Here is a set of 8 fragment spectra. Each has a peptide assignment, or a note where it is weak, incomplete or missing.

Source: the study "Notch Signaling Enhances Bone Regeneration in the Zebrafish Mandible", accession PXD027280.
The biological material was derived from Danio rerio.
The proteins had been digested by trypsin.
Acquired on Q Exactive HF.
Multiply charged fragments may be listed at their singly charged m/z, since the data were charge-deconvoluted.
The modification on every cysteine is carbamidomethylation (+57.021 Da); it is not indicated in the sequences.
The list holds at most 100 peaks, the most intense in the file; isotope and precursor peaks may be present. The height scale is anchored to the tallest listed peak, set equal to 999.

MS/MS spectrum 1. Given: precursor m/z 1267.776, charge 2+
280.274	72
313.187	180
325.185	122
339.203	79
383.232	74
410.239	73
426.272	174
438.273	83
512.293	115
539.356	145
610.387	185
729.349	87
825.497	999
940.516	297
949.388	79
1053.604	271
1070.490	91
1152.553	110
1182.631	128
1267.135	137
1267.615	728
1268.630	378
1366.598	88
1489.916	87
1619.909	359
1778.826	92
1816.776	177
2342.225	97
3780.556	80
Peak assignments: 539.356 = b6, 610.387 = b7, 1053.604 = b12
Top hit: AILLGAAMAAVAVTTIIALILALANR - low
Neutral mass: 2533.537 Da

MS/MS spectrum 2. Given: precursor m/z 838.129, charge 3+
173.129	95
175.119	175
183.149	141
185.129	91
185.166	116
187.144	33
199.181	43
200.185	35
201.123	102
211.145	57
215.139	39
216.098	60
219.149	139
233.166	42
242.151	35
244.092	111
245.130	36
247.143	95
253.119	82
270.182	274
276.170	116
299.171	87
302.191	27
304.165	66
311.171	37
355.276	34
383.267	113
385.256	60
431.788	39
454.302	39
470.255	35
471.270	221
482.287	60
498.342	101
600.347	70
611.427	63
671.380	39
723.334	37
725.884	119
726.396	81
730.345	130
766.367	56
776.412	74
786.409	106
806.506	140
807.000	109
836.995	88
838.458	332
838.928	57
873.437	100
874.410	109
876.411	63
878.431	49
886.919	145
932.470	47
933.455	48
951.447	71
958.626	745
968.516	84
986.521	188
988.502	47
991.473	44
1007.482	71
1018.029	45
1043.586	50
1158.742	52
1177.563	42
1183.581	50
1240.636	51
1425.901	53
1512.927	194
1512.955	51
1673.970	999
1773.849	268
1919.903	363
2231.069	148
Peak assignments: 175.119 = y1, 185.129 = b2, 299.171 = b3, 498.342 = y4, 611.427 = y5, 806.506 = y15++, 958.626 = y8, 1158.742 = y10, 1425.901 = y13, 1512.927 = y14
Top hit: ALNEGDDSVVSGPLSLPHLLPLLR - fairly high
Neutral mass: 2511.365 Da

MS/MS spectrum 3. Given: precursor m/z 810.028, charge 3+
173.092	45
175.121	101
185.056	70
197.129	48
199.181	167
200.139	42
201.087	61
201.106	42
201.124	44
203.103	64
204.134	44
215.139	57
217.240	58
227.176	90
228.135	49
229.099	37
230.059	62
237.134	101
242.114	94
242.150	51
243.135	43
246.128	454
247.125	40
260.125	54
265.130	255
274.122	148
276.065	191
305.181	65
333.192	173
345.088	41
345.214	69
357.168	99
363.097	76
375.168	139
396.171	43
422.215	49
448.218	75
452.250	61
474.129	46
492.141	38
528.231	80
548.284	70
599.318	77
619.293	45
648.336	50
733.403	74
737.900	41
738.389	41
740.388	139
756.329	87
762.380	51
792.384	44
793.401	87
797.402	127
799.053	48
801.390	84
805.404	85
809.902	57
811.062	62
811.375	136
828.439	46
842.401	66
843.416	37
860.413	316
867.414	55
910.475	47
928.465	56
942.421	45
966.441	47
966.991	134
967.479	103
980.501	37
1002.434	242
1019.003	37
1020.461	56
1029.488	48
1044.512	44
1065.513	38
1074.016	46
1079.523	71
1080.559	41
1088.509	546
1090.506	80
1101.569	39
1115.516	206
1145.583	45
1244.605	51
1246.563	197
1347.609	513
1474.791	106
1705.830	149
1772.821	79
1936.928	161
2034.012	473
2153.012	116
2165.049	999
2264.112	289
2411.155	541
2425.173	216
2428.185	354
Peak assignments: 276.065 = b2, 333.192 = y2, 345.088 = b3-H2O, 363.097 = b3, 448.218 = y3, 474.129 = b4-H2O, 492.141 = b4, 648.336 = y5, 842.401 = y7-H2O, 860.413 = y7, 867.414 = y16-NH3++, 1088.509 = y9, 1244.605 = y11, 1936.928 = y17, 2153.012 = y19
Top hit: CDSEWQLGAHGVPMPDTVDWK - fairly high
Neutral mass: 2427.062 Da

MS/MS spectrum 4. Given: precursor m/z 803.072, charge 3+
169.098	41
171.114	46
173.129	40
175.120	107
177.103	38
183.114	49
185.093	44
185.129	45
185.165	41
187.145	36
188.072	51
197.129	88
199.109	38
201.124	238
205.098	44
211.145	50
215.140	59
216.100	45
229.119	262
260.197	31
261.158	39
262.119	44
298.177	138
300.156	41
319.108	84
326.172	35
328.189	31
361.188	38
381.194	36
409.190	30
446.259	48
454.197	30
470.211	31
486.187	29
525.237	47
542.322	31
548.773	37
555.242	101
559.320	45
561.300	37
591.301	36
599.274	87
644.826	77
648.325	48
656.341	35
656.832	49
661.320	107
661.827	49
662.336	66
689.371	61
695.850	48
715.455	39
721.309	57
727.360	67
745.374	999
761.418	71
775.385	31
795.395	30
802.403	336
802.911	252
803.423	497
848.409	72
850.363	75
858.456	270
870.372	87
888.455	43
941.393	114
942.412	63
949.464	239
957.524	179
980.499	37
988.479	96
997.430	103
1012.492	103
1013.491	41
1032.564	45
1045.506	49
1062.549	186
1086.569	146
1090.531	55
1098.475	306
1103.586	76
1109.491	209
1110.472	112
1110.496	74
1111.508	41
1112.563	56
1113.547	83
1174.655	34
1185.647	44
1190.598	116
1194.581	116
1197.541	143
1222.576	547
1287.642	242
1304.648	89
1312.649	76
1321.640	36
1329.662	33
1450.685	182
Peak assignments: 260.197 = y2, 298.177 = internal IPS, 300.156 = internal GEL, 328.189 = internal VEV, 446.259 = y4, 486.187 = internal PSDGE, 555.242 = b12++, 648.325 = y6, 661.320 = b14++, 661.827 = b14++ M+1, 727.360 = y7-H2O, 745.374 = y7, 775.385 = b16++, 858.456 = y8, 870.372 = b9, 941.393 = b10, 957.524 = y9, 1086.569 = y10, 1109.491 = b12, 1110.496 = b12 M+1, 1111.508 = b12 M+2, 1185.647 = y11, 1194.581 = a13, 1222.576 = b13, 1321.640 = b14, 1450.685 = b15
Top hit: SSGETDGHVAPAIVEVIPSDGELK - fairly high
Neutral mass: 2406.194 Da

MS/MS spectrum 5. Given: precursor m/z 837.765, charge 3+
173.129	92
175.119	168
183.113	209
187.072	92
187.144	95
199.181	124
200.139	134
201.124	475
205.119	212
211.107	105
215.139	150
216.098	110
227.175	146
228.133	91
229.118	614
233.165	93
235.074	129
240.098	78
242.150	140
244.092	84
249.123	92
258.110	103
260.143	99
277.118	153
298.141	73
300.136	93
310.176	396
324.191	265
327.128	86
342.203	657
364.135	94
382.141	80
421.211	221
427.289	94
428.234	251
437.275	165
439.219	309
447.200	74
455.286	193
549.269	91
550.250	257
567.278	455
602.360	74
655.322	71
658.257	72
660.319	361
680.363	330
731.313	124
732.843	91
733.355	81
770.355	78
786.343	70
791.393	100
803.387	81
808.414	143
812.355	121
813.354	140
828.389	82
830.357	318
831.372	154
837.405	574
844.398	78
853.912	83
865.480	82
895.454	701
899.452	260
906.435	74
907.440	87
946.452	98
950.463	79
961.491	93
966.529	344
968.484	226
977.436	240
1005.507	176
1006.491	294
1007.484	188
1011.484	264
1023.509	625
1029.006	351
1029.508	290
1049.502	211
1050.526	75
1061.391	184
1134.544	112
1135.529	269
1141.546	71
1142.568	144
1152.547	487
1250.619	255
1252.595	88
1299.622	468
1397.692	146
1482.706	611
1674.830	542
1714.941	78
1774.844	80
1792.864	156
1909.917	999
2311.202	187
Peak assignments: 201.124 = a2, 205.119 = y2, 211.107 = b2-H2O, 229.118 = b2, 240.098 = internal AEG-H2O, 258.110 = internal AEG, 298.141 = internal PAE, 300.136 = internal PAM, 324.191 = b3-H2O, 342.203 = b3, 427.289 = a4, 428.234 = internal PAMK, 437.275 = b4-H2O, 455.286 = b4, 602.360 = b5, 660.319 = y7, 899.452 = y10, 1029.006 = y20++, 1029.508 = y20++ M+1, 1482.706 = y15, 1909.917 = y19
Top hit: EVLLFPAMKPEDNKPAAPAEGTSV - fairly high
Neutral mass: 2510.273 Da

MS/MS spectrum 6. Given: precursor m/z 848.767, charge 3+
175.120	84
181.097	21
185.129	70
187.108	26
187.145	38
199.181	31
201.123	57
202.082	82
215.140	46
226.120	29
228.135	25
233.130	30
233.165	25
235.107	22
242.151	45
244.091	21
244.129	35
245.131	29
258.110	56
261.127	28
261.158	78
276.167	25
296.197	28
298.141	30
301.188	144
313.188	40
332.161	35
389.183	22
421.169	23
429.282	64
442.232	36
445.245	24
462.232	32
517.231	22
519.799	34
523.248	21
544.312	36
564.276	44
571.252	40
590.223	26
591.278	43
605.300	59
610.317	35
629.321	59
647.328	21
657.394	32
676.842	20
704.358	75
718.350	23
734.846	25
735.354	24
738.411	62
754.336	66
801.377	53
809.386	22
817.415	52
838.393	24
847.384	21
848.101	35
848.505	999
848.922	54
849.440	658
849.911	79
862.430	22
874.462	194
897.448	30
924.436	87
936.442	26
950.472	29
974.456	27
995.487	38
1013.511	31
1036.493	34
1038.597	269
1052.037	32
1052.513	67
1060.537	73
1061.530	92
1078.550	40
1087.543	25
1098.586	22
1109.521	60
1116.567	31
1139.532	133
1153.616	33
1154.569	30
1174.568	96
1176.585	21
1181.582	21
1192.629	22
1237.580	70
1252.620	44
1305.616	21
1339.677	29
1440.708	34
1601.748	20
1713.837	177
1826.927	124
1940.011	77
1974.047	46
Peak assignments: 185.129 = b2, 187.108 = y2-NH3, 228.135 = internal GGL, 301.188 = y3, 313.188 = b3, 421.169 = internal QEY, 429.282 = y4, 442.232 = b4, 519.799 = y11++, 544.312 = y5, 605.300 = b5, 657.394 = y6, 1038.597 = y11, 1052.037 = y19++, 1087.543 = b9-NH3, 1116.567 = y20++, 1440.708 = y14, 1713.837 = y16, 1826.927 = y17, 1940.011 = y18
Top hit: ALQEYILLCCQNPGGGLLDKPGK - high
Neutral mass: 2543.279 Da

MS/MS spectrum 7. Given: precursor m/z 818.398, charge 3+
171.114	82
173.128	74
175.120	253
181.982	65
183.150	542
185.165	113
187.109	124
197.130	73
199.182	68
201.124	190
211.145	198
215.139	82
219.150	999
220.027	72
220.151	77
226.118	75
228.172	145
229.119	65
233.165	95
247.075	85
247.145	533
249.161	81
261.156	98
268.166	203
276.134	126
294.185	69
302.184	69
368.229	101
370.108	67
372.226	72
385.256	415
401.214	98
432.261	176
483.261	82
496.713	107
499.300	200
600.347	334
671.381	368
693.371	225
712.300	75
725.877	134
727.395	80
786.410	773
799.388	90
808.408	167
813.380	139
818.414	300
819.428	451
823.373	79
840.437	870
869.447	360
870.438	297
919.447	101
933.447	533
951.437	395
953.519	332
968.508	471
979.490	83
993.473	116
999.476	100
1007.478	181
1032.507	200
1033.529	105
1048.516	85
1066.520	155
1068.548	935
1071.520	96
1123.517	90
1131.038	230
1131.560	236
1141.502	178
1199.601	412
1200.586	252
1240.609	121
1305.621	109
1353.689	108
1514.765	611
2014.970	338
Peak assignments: 211.145 = b2-NH3, 228.172 = b2, 432.261 = y3, 693.371 = y5, 813.380 = y13-H2O++, 840.437 = y6, 953.519 = y7, 1068.548 = y8, 1123.517 = b10-H2O, 1141.502 = b10, 1199.601 = y9, 1514.765 = y12
Top hit: VKPQDQNEDSLMDIFNFWVK - fairly high
Neutral mass: 2452.172 Da

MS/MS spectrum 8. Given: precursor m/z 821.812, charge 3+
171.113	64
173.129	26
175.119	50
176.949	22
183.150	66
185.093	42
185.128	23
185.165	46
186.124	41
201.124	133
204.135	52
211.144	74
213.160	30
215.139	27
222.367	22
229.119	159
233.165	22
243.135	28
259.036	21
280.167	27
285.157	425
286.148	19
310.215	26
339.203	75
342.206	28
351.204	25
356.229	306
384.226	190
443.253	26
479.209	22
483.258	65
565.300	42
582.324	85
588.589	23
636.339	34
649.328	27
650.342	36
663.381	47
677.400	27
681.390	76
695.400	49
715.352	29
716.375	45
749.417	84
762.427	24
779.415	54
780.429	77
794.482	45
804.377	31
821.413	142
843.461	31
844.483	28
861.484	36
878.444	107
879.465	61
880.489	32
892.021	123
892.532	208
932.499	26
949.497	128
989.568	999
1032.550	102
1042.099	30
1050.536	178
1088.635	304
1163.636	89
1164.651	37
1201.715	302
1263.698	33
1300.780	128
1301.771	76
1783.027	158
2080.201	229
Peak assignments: 171.113 = b2, 173.129 = internal SI-CO, 183.150 = internal IP-CO, 185.093 = internal PS, 185.165 = internal LV-CO, 201.124 = internal SI, 211.144 = internal IP, 213.160 = internal LV, 215.139 = internal TL, 229.119 = internal VE, 285.157 = b3, 310.215 = internal IVP, 356.229 = a4, 384.226 = b4, 483.258 = internal PNGTL, 582.324 = internal PNGTLV, 663.381 = b7-H2O, 681.390 = b7, 779.415 = y6, 892.021 = y16++, 932.499 = b10-NH3, 949.497 = b10, 989.568 = y8, 1032.550 = b11-H2O, 1050.536 = b11, 1088.635 = y9, 1163.636 = b12, 1201.715 = y10, 1300.780 = y11, 1783.027 = y16, 2080.201 = y19
Top hit: LGNVPSIPNGTLVIVPLVEEFKK - fairly high
Neutral mass: 2462.414 Da